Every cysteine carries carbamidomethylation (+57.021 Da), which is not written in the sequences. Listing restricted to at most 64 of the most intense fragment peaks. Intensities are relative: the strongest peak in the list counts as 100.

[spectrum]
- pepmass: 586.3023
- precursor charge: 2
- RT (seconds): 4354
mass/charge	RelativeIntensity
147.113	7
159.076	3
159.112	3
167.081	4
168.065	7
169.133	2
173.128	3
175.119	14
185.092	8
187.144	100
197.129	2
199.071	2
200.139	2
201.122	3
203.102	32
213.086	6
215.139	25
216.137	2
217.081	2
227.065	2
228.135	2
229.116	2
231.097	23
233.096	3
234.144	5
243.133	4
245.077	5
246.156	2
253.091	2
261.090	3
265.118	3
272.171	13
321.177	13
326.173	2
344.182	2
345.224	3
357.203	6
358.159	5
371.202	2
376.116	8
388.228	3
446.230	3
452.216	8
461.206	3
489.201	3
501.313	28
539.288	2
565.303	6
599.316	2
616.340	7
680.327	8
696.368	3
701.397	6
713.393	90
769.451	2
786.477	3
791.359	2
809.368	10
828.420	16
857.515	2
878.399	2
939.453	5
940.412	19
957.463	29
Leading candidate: TLEDPDLNVR - very strong, 99%
Mods: none
Molecular formula: C49H82N14O19
Mass error: +1.7 ppm
Cleavages seen: 7 of 9
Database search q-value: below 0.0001
Organism: Homo sapiens
Measured neutral mass: 1170.590 Da
Order not fixed by the main ion series: T1-L2, N8-V9
Peaks accounted for:
- y(1)+ +R, 175.12
- y(3)+ +NV, 388.23
- y(4)+ +L, 501.31
- y(5)+ +D, 616.34
- y(6)+ +P, 713.39
- y(6)++, 357.20
- y(7)+ +D, 828.42
- y(8)+ +E, 957.46
- b(2)+ +TL, 215.14
- b(3)+ +E, 344.18
- y(3)-NH3+, 371.20
- y(5)-NH3+, 599.32
- y(6)-NH3+, 696.37
- y(8)-H2O+, 939.45
- b(2)-H2O+, 197.13
- b(3)-H2O+, 326.17
- a(2)+, 187.14
- int. DP-CO, 185.09
- int. LN-CO, 200.14
- int. DL-CO, 201.12
- int. DP, 213.09
- int. ED-CO, 217.08
- int. ED-H2O, 227.07
- int. LN, 228.14
- int. DL, 229.12
- int. LE, 243.13
- int. ED, 245.08
- int. LED, 358.16

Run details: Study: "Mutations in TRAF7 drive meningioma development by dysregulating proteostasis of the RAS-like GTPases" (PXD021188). Sample from Homo sapiens. The study asks how loss of the E3 ubiquitin ligase TRAF7, mutated in meningioma, rewires the proteome of primary meningeal cells. These shotgun proteome runs likely compare TRAF7 knockdown (shTRAF7) with GFP control knockdown (shGFP), in triplicate. Recorded for this sample: material: primary meningeal cells; extract: tryptic digest, total proteome. Digestion: trypsin. What were the spectra measured on? Q Exactive HF.